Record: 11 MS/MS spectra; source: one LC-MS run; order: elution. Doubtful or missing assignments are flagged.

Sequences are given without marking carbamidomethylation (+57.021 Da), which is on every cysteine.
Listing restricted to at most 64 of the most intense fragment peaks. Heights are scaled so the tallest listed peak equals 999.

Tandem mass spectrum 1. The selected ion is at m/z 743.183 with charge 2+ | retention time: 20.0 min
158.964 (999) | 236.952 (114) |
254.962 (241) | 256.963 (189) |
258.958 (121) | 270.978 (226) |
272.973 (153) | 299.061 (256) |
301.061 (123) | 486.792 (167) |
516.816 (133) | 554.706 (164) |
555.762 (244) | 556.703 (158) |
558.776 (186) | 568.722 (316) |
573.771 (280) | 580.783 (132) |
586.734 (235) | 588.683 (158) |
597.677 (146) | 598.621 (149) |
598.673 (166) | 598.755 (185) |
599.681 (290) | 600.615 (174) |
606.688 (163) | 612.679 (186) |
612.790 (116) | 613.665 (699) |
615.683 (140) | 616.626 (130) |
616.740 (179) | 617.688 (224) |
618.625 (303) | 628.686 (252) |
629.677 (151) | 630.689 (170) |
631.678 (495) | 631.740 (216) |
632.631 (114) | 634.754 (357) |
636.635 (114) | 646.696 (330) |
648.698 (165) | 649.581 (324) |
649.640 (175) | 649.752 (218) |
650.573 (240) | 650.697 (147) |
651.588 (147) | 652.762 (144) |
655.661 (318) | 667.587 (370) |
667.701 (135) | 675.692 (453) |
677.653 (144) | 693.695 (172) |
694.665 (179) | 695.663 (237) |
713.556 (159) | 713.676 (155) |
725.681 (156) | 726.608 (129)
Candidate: unknown
Observed mass: 1484.351 Da

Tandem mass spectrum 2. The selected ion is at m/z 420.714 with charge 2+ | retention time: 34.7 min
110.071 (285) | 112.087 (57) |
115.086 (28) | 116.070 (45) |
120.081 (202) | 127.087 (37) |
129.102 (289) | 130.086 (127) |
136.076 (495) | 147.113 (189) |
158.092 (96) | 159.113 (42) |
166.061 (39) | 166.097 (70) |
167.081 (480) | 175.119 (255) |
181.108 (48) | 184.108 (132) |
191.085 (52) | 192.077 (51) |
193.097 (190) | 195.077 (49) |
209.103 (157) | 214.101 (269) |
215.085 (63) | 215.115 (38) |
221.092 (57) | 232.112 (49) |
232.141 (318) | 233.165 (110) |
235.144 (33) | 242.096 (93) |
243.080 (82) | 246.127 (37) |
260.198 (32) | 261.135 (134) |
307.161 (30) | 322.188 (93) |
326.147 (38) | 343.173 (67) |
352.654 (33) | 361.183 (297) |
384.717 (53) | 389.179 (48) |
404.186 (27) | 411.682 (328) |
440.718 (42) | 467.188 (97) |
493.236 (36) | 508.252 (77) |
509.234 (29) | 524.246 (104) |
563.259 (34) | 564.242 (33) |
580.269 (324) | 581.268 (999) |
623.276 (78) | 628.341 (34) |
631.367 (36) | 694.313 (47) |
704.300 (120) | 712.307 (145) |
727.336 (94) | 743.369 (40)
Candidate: unassigned
Observed mass: 839.413 Da

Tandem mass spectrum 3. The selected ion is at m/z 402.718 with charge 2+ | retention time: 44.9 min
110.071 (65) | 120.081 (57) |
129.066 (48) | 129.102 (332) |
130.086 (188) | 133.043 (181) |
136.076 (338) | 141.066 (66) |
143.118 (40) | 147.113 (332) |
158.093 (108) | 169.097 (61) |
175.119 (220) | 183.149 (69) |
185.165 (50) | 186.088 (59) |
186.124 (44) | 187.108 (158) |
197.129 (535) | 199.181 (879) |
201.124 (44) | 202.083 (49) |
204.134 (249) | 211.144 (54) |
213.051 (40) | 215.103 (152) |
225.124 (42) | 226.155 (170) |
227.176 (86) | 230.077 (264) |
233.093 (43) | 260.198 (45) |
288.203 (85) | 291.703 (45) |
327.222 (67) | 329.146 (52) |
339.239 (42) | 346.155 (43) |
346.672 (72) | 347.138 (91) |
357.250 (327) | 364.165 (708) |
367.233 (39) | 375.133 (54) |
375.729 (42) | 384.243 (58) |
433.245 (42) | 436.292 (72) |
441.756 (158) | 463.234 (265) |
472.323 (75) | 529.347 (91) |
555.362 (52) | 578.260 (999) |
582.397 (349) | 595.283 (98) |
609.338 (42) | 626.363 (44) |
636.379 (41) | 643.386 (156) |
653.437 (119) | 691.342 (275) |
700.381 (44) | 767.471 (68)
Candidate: LIDVCGK
Conf.: 98%
Mods: only the fixed ones; Chemical formula: C34H61N9O11S; Backbone bonds with an ion: 6 of 6; Observed mass: 803.421 Da; Residues the ladder does not order: none
Explained peaks:
mz,ion
147.11,y1
204.13,y2
364.17,y3
463.23,y4
578.26,y5
691.34,y6
227.18,b2
129.10,y1-H2O
130.09,y1-NH3
186.12,y2-H2O
187.11,y2-NH3
346.16,y3-H2O
347.14,y3-NH3
199.18,a2
215.10,internal DV
375.13,internal DVC
133.04,Imm-C(cam)

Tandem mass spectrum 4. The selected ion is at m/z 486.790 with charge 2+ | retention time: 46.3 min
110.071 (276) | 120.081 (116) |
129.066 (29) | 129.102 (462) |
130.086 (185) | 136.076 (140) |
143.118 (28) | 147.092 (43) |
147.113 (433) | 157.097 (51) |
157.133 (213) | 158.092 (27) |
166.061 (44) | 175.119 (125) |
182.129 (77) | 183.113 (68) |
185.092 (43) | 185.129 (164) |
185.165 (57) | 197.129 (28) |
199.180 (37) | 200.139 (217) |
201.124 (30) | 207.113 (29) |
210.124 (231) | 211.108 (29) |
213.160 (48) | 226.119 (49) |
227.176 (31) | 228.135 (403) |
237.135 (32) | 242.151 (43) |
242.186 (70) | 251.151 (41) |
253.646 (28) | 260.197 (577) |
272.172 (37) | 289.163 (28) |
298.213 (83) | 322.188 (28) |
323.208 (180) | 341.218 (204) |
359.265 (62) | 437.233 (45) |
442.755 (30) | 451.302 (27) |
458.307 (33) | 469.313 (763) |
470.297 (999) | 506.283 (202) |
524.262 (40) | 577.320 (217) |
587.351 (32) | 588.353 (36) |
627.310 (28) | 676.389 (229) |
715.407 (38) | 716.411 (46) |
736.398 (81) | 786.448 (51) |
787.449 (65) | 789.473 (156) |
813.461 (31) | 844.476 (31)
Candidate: unidentified
Observed mass: 971.565 Da

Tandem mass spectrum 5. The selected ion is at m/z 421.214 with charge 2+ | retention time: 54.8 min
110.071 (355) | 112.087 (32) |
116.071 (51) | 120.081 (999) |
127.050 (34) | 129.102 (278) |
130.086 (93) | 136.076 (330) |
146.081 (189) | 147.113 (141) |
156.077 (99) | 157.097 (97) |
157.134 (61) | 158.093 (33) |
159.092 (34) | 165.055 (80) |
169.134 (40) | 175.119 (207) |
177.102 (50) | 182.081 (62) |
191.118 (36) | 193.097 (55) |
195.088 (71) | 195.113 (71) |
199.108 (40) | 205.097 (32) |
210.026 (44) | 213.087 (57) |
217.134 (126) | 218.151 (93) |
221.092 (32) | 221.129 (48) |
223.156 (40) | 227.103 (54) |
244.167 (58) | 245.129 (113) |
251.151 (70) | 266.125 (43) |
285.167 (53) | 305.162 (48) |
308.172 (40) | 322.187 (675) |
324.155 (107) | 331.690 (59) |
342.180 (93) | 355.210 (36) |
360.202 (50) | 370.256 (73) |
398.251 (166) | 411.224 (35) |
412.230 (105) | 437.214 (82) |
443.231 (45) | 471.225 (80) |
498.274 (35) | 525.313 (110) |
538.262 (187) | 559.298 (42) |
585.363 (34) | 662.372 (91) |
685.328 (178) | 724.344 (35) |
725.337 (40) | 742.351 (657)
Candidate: VGFTDFR
Conf.: 98%
Mods: none; Chemical formula: C39H56N10O11; Backbone bonds with an ion: 6 of 6; Observed mass: 840.413 Da; Residues the ladder does not order: none
Explained peaks:
mz,ion
175.12,y1
322.19,y2
437.21,y3
538.26,y4
685.33,y5
742.35,y6
157.10,b2
158.09,y1-NH3
305.16,y2-NH3
724.34,y6-H2O
129.10,a2
177.10,internal GF-CO
205.10,internal GF
112.09,Imm-R-NH3
120.08,Imm-F

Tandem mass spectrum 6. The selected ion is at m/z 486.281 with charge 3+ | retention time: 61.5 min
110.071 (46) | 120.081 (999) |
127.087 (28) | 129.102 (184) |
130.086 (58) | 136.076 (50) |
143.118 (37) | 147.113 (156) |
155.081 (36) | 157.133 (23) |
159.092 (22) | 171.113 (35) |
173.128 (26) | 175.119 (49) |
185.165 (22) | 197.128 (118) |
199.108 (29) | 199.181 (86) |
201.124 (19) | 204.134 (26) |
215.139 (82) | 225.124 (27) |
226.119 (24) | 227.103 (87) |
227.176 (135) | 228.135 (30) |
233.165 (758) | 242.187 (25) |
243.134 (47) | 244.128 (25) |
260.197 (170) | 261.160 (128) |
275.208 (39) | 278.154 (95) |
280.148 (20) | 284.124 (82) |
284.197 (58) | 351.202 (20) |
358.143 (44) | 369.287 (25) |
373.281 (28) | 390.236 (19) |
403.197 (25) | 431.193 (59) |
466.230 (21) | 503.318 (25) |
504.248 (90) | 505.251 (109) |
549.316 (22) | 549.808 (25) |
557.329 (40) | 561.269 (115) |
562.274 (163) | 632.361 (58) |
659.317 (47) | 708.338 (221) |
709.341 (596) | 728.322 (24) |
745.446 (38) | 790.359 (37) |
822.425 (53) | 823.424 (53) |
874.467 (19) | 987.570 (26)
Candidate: ELVQELIEIDKK
Conf.: 90%
Mods: none; Chemical formula: C65H113N15O22; Backbone bonds with an ion: 8 of 11; Observed mass: 1455.821 Da; Residues the ladder does not order: E1-L2, V3-Q4, E5-L6
Explained peaks:
mz,ion
147.11,y1
275.21,y2
390.24,y3
503.32,y4
632.36,y5
745.45,y6
987.57,y8
243.13,b2
129.10,y1-H2O
130.09,y1-NH3
549.32,y9-H2O²⁺
549.81,y9-NH3²⁺
225.12,b2-H2O
215.14,a2

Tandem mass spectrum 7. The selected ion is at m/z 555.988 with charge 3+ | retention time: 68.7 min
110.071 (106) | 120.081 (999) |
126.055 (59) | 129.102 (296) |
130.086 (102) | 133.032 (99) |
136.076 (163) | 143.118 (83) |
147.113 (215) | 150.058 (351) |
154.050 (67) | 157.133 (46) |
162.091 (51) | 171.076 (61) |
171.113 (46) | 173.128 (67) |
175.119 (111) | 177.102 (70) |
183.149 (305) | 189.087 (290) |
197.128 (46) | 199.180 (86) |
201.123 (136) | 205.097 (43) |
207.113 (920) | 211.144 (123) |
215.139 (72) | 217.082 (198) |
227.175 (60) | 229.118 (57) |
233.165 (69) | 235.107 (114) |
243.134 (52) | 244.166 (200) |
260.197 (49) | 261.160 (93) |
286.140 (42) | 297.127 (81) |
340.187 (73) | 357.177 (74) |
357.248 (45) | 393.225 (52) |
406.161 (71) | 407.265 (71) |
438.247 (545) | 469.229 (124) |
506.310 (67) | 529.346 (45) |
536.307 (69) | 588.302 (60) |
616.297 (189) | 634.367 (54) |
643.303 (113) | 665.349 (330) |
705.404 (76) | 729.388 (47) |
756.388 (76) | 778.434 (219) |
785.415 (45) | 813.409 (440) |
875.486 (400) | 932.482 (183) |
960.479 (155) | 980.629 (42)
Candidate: not identified
Observed mass: 1664.942 Da

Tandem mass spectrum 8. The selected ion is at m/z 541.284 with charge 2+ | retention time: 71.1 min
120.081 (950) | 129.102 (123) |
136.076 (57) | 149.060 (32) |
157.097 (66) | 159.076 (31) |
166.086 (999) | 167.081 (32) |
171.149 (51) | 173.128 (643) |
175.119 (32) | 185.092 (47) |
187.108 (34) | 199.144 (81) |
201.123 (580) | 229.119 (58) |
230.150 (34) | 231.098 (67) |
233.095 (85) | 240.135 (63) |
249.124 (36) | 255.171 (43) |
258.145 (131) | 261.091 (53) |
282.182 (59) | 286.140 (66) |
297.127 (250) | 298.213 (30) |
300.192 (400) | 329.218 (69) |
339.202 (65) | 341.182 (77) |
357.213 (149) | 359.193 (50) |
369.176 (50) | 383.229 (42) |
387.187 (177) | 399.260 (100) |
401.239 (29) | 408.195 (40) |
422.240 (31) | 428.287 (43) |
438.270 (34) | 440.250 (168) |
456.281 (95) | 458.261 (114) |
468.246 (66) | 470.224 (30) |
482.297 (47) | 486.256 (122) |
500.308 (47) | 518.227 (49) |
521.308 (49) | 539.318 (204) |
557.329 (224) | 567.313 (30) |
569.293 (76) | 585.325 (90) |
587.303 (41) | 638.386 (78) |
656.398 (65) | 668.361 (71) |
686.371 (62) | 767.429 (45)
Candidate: unknown
Observed mass: 1080.553 Da

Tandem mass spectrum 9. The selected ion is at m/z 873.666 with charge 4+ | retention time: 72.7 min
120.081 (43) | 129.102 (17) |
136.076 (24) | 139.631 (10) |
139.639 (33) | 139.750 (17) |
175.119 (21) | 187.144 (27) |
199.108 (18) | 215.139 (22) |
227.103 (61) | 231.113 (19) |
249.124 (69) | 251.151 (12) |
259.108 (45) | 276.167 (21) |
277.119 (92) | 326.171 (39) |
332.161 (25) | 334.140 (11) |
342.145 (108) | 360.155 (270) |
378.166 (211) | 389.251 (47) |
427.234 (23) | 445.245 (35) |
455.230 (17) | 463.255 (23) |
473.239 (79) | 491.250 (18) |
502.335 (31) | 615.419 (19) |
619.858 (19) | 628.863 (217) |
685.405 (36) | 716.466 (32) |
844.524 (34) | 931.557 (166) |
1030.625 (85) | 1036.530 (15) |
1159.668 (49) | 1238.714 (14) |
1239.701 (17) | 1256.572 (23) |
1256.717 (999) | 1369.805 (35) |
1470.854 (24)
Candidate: no peptide assigned
Observed mass: 3490.635 Da
Seems to contain ions of: EFTLPEVSQTLILTR [z=2] - y1 175.12, y2 276.17, b2 277.12, b3 378.17, y3 389.25, b4 491.25, y4 502.34, y5 615.42, y6 716.47, y7 844.52, y8 931.56, y9 1030.63, y10 1159.67, y11 1256.72, y12 1369.81, y13 1470.85

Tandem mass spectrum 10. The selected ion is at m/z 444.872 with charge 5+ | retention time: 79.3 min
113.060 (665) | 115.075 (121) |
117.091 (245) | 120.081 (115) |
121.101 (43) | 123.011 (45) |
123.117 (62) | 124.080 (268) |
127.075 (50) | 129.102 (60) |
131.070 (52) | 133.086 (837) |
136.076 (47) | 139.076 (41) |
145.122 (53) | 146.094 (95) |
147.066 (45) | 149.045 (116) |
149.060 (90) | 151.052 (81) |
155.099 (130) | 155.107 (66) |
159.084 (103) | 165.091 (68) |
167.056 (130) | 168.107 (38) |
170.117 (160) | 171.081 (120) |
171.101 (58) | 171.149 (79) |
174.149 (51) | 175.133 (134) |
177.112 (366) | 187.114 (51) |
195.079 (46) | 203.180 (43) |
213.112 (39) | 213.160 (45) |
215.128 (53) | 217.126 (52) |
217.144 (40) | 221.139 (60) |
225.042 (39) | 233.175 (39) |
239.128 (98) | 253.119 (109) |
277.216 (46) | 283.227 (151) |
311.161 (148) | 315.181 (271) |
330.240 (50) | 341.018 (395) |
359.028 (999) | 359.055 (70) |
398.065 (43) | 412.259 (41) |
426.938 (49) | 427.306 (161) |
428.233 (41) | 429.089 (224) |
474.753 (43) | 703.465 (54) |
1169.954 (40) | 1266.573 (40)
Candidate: unknown
Observed mass: 2219.324 Da

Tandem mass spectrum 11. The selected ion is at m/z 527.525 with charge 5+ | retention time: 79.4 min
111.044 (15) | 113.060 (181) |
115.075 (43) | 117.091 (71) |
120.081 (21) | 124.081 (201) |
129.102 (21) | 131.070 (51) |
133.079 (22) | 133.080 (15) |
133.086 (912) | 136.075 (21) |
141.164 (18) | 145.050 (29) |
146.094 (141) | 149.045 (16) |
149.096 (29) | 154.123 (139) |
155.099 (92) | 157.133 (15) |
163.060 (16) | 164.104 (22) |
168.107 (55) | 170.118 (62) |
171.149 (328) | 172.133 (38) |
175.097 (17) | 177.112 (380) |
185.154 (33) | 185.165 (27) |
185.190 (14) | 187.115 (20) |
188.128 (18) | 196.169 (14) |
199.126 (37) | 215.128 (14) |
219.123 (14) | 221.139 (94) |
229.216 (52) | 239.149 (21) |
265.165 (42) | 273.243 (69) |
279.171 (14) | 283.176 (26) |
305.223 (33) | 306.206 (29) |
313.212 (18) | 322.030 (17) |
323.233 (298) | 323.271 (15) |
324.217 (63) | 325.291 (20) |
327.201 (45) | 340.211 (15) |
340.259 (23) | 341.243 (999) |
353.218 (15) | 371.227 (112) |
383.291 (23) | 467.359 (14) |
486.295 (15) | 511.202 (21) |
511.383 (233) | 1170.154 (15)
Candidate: no confident match
Observed mass: 2632.589 Da

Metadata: Proteolysis was carried out with trypsin. Instrument = Orbitrap Exploris 480; fragmentation = HCD.